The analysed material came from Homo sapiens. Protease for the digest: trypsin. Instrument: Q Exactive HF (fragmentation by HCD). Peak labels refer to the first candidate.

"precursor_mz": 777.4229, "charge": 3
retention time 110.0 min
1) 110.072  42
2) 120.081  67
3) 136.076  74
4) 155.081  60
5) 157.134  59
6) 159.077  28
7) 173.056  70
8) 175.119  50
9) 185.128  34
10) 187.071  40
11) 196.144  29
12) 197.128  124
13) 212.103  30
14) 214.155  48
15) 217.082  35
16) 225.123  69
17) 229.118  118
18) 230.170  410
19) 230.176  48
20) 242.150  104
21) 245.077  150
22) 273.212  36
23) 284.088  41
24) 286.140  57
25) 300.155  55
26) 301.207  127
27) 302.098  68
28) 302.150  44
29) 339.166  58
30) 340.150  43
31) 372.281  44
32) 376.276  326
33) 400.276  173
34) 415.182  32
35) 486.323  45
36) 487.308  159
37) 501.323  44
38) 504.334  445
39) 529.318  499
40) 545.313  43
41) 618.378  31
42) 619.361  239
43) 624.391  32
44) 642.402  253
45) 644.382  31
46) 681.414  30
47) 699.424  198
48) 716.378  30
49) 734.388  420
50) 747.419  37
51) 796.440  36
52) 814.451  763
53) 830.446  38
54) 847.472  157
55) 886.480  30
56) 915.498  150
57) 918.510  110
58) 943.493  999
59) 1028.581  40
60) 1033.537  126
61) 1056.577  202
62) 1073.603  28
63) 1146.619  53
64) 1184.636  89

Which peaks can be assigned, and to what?
376.28: y1
504.33: y2
619.36: y3
734.39: y4
847.47: y5
918.51: y6
1033.54: y7
1146.62: y8
301.21: b1
400.28: b2
529.32: b3
642.40: b4
699.42: b5
814.45: b6
943.49: b7
1056.58: b8
1184.64: b9
486.32: y2-H2O
487.31: y2-NH3
716.38: y4-H2O
830.45: y5-NH3
624.39: b4-H2O
681.41: b5-H2O
796.44: b6-H2O
273.21: a1
372.28: a2
501.32: a3
915.50: a7
1028.58: a8
157.13: internal-AI-CO
159.08: internal-DA-CO
173.06: internal-GD
185.13: internal-AI
187.07: internal-DA
214.16: internal-LQ-CO
217.08: internal-DE-CO
229.12: internal-VE
242.15: internal-LQ
245.08: internal-DE
284.09: internal-GDE-H2O
286.14: internal-LGD
300.16: internal-ELG
302.10: internal-GDE
415.18: internal-ELGD
230.17: cleaved tag

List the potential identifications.
  [+229.1629]-AVELGDELQIDAIDDQK[+229.1629] (confidence 0.99)

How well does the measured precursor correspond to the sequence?
Referenced to the computed m/z of 777.4212, the error is +2.1 ppm.